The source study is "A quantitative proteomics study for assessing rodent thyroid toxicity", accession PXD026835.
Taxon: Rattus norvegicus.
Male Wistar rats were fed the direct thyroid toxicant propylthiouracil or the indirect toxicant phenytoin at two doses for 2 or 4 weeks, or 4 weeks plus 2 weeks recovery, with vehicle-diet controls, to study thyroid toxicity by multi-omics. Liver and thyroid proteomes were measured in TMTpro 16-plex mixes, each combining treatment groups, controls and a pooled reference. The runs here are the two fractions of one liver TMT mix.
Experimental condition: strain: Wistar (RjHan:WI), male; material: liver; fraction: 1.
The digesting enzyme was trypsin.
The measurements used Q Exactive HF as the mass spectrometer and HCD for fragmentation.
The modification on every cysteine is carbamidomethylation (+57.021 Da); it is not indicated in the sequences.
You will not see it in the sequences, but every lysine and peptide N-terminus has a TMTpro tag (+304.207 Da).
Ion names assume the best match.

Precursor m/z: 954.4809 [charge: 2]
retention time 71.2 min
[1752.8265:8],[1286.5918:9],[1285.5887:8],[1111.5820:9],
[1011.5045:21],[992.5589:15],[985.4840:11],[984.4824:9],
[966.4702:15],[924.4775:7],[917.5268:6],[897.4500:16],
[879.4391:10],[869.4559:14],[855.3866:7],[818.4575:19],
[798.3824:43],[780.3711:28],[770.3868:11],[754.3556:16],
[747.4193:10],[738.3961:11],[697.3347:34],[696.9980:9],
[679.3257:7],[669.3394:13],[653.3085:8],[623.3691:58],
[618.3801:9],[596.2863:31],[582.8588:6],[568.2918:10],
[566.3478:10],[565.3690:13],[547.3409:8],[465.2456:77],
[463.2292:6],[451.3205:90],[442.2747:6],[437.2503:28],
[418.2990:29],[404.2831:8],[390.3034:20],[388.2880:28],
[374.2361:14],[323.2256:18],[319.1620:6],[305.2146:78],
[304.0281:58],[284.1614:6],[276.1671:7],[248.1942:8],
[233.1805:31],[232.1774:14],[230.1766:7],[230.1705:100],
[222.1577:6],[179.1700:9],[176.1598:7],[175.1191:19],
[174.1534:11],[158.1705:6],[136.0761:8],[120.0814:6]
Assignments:
451.3205 y1
566.3478 y2
623.3691 y3
738.3961 y4
924.4775 y5
1011.5045 y6
465.2456 b1
596.2863 b2
697.3347 b3
798.3824 b4
897.4500 b5
984.4824 b6
1285.5887 b8
679.3257 b3-H2O
780.3711 b4-H2O
879.4391 b5-H2O
966.4702 b6-H2O
437.2503 a1
568.2918 a2
669.3394 a3
770.3868 a4
869.4559 a5
305.2146 whole tag
985.4840 b6+i
1286.5918 b8+i
Best hit: CMTTVSWDGDK
Confidence in the match: 99%
Next best: none close
Molecular formula: C69[13C]14H132N16[15N]4O26S2; Calculated monoisotopic mass: 1906.9414 Da; Precursor mass error: +3.1 ppm; Bond coverage: 10 of 10; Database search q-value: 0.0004; Protein: Retinol-binding protein 1 (Rbp1, P02696); Order taken from the database: none